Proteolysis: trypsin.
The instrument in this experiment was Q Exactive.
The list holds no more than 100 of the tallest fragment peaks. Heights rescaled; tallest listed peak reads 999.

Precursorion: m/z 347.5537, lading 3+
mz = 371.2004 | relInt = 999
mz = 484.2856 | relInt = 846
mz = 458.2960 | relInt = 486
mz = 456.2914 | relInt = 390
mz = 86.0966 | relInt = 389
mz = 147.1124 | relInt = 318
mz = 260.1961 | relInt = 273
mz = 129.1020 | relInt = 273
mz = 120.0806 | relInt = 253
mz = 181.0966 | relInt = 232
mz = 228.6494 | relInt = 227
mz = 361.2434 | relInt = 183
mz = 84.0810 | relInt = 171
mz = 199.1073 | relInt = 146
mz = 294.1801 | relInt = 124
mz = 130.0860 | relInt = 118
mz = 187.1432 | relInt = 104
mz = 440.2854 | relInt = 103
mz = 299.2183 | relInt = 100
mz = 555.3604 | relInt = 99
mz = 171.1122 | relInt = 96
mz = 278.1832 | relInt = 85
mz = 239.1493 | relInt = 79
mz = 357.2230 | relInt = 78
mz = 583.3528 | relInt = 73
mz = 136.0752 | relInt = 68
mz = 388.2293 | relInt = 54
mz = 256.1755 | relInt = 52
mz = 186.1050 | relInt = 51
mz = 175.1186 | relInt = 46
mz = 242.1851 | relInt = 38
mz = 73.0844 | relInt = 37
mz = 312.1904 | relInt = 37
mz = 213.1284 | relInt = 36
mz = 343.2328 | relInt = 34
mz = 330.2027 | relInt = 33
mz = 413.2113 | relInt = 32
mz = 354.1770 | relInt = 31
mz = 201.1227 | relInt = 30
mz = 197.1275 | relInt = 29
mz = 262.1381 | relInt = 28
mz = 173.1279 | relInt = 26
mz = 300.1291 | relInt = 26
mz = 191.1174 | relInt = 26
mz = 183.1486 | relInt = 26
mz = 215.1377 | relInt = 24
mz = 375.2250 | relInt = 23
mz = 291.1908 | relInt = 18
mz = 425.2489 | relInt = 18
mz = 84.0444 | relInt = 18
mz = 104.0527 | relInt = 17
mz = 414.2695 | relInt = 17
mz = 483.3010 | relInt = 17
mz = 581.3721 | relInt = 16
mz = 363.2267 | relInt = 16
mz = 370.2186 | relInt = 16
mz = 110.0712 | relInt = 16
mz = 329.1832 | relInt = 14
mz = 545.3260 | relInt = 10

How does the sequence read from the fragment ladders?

The 3+ precursor at m/z 347.5537 corresponds to a neutral mass of 1039.639 Da.

In the y series, reading runs from the C-terminus and begins at water plus a proton (19.018):
y1 147.1124: +128.0946 = K
y2 260.1961: +113.0837 = L/I
y3 361.2434: +101.0473 = T
y4 458.2960: +97.0526 = P
Difference between MH+ and the last y ion: 582.35 = unidentified residues

b ladder, starting at 1.007 for a proton, read from the N-terminus:
b2 256.1755: +255.1682 = a gap that could be R + V
b3 371.2004: +115.0249 = D
b4 484.2856: +113.0852 = L/I
b5 583.3528: +99.0672 = V

The steps fix [255.1682 Da]DLVPTLK, where a mass stands for residues that they leave open. Any L could be I.

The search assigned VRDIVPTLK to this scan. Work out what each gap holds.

- VR: calculated 255.170, observed 255.1682
Total: 1039.639 Da calculated, 1039.639 Da from the precursor.

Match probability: 99%
Fragment ions: 147.1124 is y1; 260.1961 is y2; 361.2434 is y3; 458.2960 is y4; 256.1755 is b2; 371.2004 is b3; 186.1050 is b3++; 484.2856 is b4; 583.3528 is b5; 129.1020 is y1-H2O; 130.0860 is y1-NH3; 242.1851 is y2-H2O; 343.2328 is y3-H2O; 440.2854 is y4-H2O; 239.1493 is b2-NH3; 120.0806 is b2-NH3++; 354.1770 is b3-NH3; 456.2914 is a4; 555.3604 is a5; 171.1122 is int. PT-CO; 181.0966 is int. PT-H2O; 187.1432 is int. TL-CO; 197.1275 is int. VP; 199.1073 is int. PT; 215.1377 is int. TL; 294.1801 is int. PTL-H2O; 312.1904 is int. PTL; 84.0810 is imm K-NH3; 86.0966 is imm L/I